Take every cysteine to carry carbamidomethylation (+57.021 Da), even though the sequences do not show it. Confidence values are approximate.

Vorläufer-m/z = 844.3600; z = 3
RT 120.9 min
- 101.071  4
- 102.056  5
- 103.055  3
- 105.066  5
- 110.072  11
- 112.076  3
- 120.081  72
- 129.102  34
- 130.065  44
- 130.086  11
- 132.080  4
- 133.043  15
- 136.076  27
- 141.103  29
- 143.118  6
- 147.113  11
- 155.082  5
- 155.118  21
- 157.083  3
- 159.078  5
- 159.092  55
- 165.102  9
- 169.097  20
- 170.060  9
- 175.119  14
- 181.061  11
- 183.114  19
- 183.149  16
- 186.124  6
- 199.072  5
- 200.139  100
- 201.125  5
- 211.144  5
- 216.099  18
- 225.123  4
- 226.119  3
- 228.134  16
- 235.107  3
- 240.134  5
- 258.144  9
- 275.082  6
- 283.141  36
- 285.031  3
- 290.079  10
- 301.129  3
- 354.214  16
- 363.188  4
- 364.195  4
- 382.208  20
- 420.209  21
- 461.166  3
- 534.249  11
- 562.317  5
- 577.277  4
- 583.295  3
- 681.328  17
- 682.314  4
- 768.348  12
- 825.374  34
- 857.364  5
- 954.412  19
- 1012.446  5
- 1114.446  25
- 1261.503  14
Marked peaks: 102.056 imm(E); 120.081 imm(F); 129.102 y1-H2O; 130.086 y1-NH3; 133.043 imm(C(cam)); 141.103 internal-PA-CO; 147.113 y1; 159.092 imm(W); 169.097 internal-PA; 183.149 internal-IP-CO; 200.139 a2; 211.144 internal-IP; 228.134 b2; 235.107 internal-SF; 258.144 y2-H2O; 275.082 internal-NC; 283.141 internal-PAN; 290.079 internal-CE; 301.129 internal-NW; 363.188 y3; 382.208 internal-PANV; 420.209 y4; 534.249 y5; 681.328 y6; 768.348 y7; 825.374 y8; 954.412 y9; 1114.446 y10; 1261.503 y11
First choice: NIPANVSNCNWFCEGSFNGSEK
How sure: 99%
Competing matches: none found
Theoretical neutral mass: 2530.0642 Da
Precursor mass error: -2.4 ppm
Explained intensity: 68%
Order taken from the database: N1-I2, P3-W11, S20-E21

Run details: Species of origin: Homo sapiens. Recorded for this sample: material: peripheral blood mononuclear cells; treatment: inflammatory stimulation; extract: nuclear proteins; method: Q Exactive LC-MS/MS. Fragmentation type: HCD.